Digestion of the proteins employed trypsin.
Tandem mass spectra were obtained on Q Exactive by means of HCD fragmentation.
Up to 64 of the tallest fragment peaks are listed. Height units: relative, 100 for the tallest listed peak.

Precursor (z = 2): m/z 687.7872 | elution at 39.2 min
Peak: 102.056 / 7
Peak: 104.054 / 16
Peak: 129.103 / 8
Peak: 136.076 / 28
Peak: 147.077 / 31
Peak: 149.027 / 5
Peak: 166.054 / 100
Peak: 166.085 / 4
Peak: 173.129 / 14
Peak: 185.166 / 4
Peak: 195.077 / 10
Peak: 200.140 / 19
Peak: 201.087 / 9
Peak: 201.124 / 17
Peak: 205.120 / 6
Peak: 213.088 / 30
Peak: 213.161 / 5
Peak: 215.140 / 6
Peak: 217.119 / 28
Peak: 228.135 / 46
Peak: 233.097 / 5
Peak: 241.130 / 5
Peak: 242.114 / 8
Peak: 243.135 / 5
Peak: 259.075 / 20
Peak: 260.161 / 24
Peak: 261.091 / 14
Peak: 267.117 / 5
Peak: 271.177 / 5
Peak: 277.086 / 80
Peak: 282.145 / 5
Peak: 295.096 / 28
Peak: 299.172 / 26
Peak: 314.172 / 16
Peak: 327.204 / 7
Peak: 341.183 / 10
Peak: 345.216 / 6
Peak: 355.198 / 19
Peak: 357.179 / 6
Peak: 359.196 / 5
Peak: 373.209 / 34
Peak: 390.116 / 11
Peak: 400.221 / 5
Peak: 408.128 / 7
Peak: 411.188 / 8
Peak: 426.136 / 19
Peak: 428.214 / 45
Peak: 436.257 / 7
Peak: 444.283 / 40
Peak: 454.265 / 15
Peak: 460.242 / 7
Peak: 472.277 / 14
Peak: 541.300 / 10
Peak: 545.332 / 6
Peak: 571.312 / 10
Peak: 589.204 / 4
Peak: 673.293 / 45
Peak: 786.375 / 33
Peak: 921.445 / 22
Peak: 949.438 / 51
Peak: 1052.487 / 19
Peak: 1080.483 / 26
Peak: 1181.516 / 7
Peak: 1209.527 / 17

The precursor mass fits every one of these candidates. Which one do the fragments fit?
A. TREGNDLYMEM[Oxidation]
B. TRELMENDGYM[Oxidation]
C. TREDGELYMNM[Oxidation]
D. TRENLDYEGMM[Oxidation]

A
b and y ions that find a matching peak: 9 for A, 2 for B, 2 for C and 2 for D.

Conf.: 99%
Assigned peaks: 166.054 [y1], 277.086 [y2-18], 949.438 [b8], 673.293 [b6], 786.375 [b7], 136.076 [immonium Y], 295.096 [y2], 1080.483 [b9], 921.445 [a8], 426.136 [y3], 1052.487 [a9], 1209.527 [b10], 104.054 [immonium M], 102.056 [immonium E], 408.128 [y3-18], 241.130 [b2-17], 589.204 [y4]